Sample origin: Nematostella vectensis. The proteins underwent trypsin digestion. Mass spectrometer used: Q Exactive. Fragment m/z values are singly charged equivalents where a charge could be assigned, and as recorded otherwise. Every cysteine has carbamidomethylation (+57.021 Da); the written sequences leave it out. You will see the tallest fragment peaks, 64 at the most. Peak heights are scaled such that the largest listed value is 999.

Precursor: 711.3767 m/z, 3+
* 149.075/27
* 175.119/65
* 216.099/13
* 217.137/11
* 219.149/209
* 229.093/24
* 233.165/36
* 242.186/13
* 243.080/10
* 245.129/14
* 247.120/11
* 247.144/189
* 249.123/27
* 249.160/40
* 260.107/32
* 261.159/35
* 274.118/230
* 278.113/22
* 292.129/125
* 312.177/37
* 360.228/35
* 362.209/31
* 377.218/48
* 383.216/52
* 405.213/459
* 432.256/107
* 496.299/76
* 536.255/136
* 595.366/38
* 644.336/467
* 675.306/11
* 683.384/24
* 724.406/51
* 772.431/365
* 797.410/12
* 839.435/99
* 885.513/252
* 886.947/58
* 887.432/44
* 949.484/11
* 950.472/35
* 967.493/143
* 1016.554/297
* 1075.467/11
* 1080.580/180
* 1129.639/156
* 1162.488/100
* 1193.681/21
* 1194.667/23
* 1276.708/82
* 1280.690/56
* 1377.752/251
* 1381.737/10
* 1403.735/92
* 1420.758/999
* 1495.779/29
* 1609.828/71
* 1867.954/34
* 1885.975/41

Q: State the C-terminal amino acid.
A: That is arginine (R).

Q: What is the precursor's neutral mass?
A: 2131.108 Da. Working: subtract the proton mass 1.00728 from the m/z, then multiply by 3.

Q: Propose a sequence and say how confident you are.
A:
#1 VFLYNNTSIIQDEVLAHR - confident, 99%

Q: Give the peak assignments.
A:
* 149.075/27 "?"
* 175.119/65 "y1"
* 216.099/13 "?"
* 217.137/11 "?"
* 219.149/209 "a2"
* 229.093/24 "?"
* 233.165/36 "?"
* 242.186/13 "?"
* 243.080/10 "?"
* 245.129/14 "?"
* 247.120/11 "?"
* 247.144/189 "b2"
* 249.123/27 "?"
* 249.160/40 "?"
* 260.107/32 "?"
* 261.159/35 "?"
* 274.118/230 "?"
* 278.113/22 "?"
* 292.129/125 "?"
* 312.177/37 "y2"
* 360.228/35 "b3"
* 362.209/31 "?"
* 377.218/48 "?"
* 383.216/52 "y3"
* 405.213/459 "?"
* 432.256/107 "?"
* 496.299/76 "y4"
* 536.255/136 "?"
* 595.366/38 "y5"
* 644.336/467 "?"
* 675.306/11 "?"
* 683.384/24 "?"
* 724.406/51 "y6"
* 772.431/365 "?"
* 797.410/12 "?"
* 839.435/99 "y7"
* 885.513/252 "?"
* 886.947/58 "y15++"
* 887.432/44 "?"
* 949.484/11 "y8-H2O"
* 950.472/35 "y8-NH3"
* 967.493/143 "y8"
* 1016.554/297 "?"
* 1075.467/11 "?"
* 1080.580/180 "y9"
* 1129.639/156 "?"
* 1162.488/100 "?"
* 1193.681/21 "?"
* 1194.667/23 "?"
* 1276.708/82 "?"
* 1280.690/56 "y11"
* 1377.752/251 "?"
* 1381.737/10 "y12"
* 1403.735/92 "?"
* 1420.758/999 "?"
* 1495.779/29 "y13"
* 1609.828/71 "y14"
* 1867.954/34 "y16-H2O"
* 1885.975/41 "y16"